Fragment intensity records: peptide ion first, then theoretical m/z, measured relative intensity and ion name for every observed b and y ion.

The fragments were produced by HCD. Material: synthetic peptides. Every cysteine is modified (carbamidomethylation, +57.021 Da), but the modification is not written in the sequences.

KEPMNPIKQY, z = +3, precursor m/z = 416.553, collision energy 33
	104.051 : 41.9 "M immonium"
	182.081 : 100.0 "y1"
	258.145 : 55.8 "b2"
	310.140 : 41.9 "y2"
	324.689 : 65.1 "y5++"
	355.198 : 58.1 "b3"
	438.235 : 100.0 "y3"
	486.238 : 83.8 "b4"
	551.319 : 37.2 "y4"
	600.281 : 41.9 "b5"
	648.372 : 86.1 "y5"

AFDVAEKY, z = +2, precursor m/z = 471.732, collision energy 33
	182.081 : 14.0 "y1"
	219.113 : 56.0 "b2"
	310.176 : 100.0 "y2"
	334.140 : 73.0 "b3"
	433.208 : 6.0 "b4"
	436.213 : 2.0 "y7++"
	439.219 : 27.0 "y3"
	504.245 : 1.0 "b5"
	510.256 : 56.0 "y4"
	609.324 : 33.0 "y5"
	724.351 : 71.0 "y6"
	871.420 : 8.0 "y7"

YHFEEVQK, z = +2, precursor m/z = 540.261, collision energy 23
	147.113 : 8.0 "y1"
	275.171 : 4.0 "y2"
	301.130 : 73.0 "b2"
	374.240 : 5.0 "y3"
	448.198 : 7.0 "b3"
	458.730 : 47.0 "y7++"
	503.282 : 4.0 "y4"
	632.325 : 12.0 "y5"
	706.283 : 7.0 "b5"
	779.393 : 100.0 "y6"
	805.352 : 9.0 "b6"
	933.410 : 10.0 "b7"

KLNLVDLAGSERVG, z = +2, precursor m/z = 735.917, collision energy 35
	175.108 : 2.9 "y2"
	242.186 : 20.3 "b2"
	331.209 : 23.2 "y3"
	356.229 : 26.1 "b3"
	460.251 : 5.8 "y4"
	469.313 : 17.4 "b4"
	547.283 : 8.7 "y5"
	568.382 : 15.9 "b5"
	604.305 : 43.5 "y6"
	648.867 : 7.2 "b12++"
	675.342 : 56.5 "y7"
	683.409 : 13.0 "b6"
	788.426 : 94.2 "y8"
	796.493 : 4.3 "b7"
	867.530 : 2.9 "b8"
	903.453 : 100.0 "y9"
	1002.521 : 69.6 "y10"
	1115.605 : 29.0 "y11"
	1229.648 : 50.7 "y12"
	1342.733 : 17.4 "y13"

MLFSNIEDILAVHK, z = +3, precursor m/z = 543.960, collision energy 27
	147.113 : 7.0 "y1"
	245.132 : 31.0 "b2"
	284.172 : 12.0 "y2"
	340.726 : 2.0 "y6++"
	383.240 : 6.0 "y3"
	392.200 : 3.0 "b3"
	398.240 : 2.0 "y7++"
	454.277 : 17.0 "y4"
	519.303 : 4.0 "y9++"
	567.361 : 19.0 "y5"
	576.325 : 12.0 "y10++"
	593.275 : 3.0 "b5"
	619.841 : 25.0 "y11++"
	680.445 : 7.0 "y6"
	693.375 : 100.0 "y12++"
	706.359 : 5.0 "b6"
	742.384 : 1.0 "b13++"
	749.917 : 24.0 "y13++"
	795.472 : 20.0 "y7"
	924.515 : 28.0 "y8"
	950.429 : 5.0 "b8"
	1037.599 : 5.0 "y9"
	1151.642 : 4.0 "y10"
	1238.674 : 4.0 "y11"

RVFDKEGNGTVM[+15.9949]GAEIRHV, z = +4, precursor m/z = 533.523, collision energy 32
	118.086 : 13.2 "y1"
	255.145 : 11.3 "y2"
	256.177 : 11.3 "b2"
	262.669 : 15.1 "y4++"
	327.190 : 18.9 "y5++"
	362.709 : 11.3 "y6++"
	388.208 : 20.8 "b6++"
	391.219 : 30.2 "y7++"
	403.245 : 13.2 "b3"
	411.246 : 26.4 "y3"
	416.719 : 15.1 "b7++"
	450.887 : 15.1 "b12+++"
	464.737 : 17.0 "y8++"
	514.271 : 9.4 "y9++"
	518.272 : 86.8 "b4"
	524.330 : 54.7 "y4"
	552.775 : 35.8 "b10++"
	593.306 : 64.2 "y11++"
	602.309 : 60.4 "b11++"
	626.316 : 24.5 "b17+++"
	646.367 : 20.8 "b5"
	653.373 : 100.0 "y5"
	672.002 : 18.9 "b18+++"
	678.838 : 18.9 "y13++"
	704.338 : 35.8 "b13++"
	724.410 : 18.9 "y6"
	781.432 : 81.2 "y7"

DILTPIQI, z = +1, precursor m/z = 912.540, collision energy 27
	229.118 : 10.0 "b2"
	260.160 : 33.0 "y2"
	342.202 : 15.0 "b3"
	373.245 : 3.0 "y3"
	443.250 : 22.0 "b4"
	470.297 : 100.0 "y4"
	540.303 : 7.0 "b5"
	571.345 : 19.0 "y5"
	653.387 : 5.0 "b6"
	684.429 : 2.0 "y6"
	781.445 : 12.0 "b7"

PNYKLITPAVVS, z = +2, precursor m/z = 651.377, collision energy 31
	106.050 : 8.0 "y1"
	205.118 : 89.0 "y2"
	212.103 : 34.0 "b2"
	304.187 : 5.0 "y3"
	375.166 : 14.0 "b3"
	464.269 : 12.0 "b8++"
	472.277 : 18.0 "y5"
	499.787 : 100.0 "b9++"
	503.261 : 19.0 "b4"
	549.321 : 83.0 "b10++"
	573.324 : 11.0 "y6"
	598.856 : 6.0 "b11++"
	616.345 : 20.0 "b5"
	729.429 : 33.0 "b6"
	830.477 : 49.0 "b7"
	998.567 : 70.0 "b9"
	1097.635 : 79.0 "b10"

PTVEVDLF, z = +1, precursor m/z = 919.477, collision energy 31
	199.108 : 25.0 "b2"
	279.170 : 3.0 "y2"
	298.176 : 23.0 "b3"
	394.197 : 1.0 "y3"
	427.219 : 100.0 "b4"
	526.287 : 25.0 "b5"
	641.314 : 54.0 "b6"
	754.398 : 7.0 "b7"

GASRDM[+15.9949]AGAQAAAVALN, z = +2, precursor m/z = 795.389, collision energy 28
	133.061 : 4.0 "y1"
	246.145 : 5.0 "y2"
	317.182 : 3.0 "y3"
	372.199 : 2.0 "b4"
	416.250 : 2.0 "y4"
	417.182 : 2.0 "b9++"
	481.211 : 7.0 "b10++"
	487.226 : 1.0 "b5"
	516.730 : 37.0 "b11++"
	552.249 : 69.0 "b12++"
	587.767 : 100.0 "b13++"
	634.261 : 2.0 "b6"
	637.301 : 41.0 "b14++"
	672.820 : 20.0 "b15++"
	705.298 : 5.0 "b7"
	762.320 : 2.0 "b8"
	833.357 : 7.0 "b9"
	961.416 : 11.0 "b10"
	1032.453 : 11.0 "b11"
	1103.490 : 11.0 "b12"
	1174.527 : 20.0 "b13"
	1273.595 : 10.0 "b14"
	1344.632 : 4.0 "b15"

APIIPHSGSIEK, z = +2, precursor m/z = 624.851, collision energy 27
	147.113 : 2.0 "y1"
	169.097 : 11.0 "b2"
	276.155 : 2.0 "y2"
	282.181 : 44.0 "b3"
	379.196 : 2.0 "y7++"
	395.265 : 24.0 "b4"
	427.722 : 12.0 "y8++"
	484.264 : 7.0 "y9++"
	533.293 : 1.0 "y5"
	540.806 : 2.0 "y10++"
	589.332 : 15.0 "y11++"
	620.325 : 5.0 "y6"
	757.384 : 4.0 "y7"
	854.437 : 100.0 "y8"
	967.521 : 11.0 "y9"
	1080.605 : 6.0 "y10"
	1102.589 : 2.0 "b11"

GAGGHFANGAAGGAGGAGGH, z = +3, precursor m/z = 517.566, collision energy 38
	129.066 : 22.0 "b2"
	156.077 : 100.0 "y1"
	186.087 : 23.0 "b3"
	199.593 : 1.0 "y5++"
	213.098 : 37.0 "y2"
	228.104 : 2.0 "y6++"
	243.109 : 11.0 "b4"
	263.622 : 4.0 "y7++"
	270.120 : 53.0 "y3"
	292.133 : 1.0 "y8++"
	341.157 : 26.0 "y4"
	356.662 : 2.0 "b8++"
	380.168 : 17.0 "b5"
	385.172 : 7.0 "b9++"
	398.178 : 53.0 "y5"
	420.691 : 5.0 "b10++"
	455.200 : 84.0 "y6"
	456.210 : 16.0 "b11++"
	484.720 : 1.0 "b12++"
	526.237 : 19.0 "y7"
	527.236 : 20.0 "b6"
	583.258 : 18.0 "y8"
	598.273 : 11.0 "b7"
	640.280 : 33.0 "y9"
	641.290 : 22.0 "b17++"
	698.311 : 3.0 "b19++"
	711.317 : 12.0 "y10"
	712.316 : 13.0 "b8"
	769.338 : 33.0 "b9"
	840.375 : 22.0 "b10"
	911.412 : 2.0 "b11"
	1025.455 : 2.0 "b13"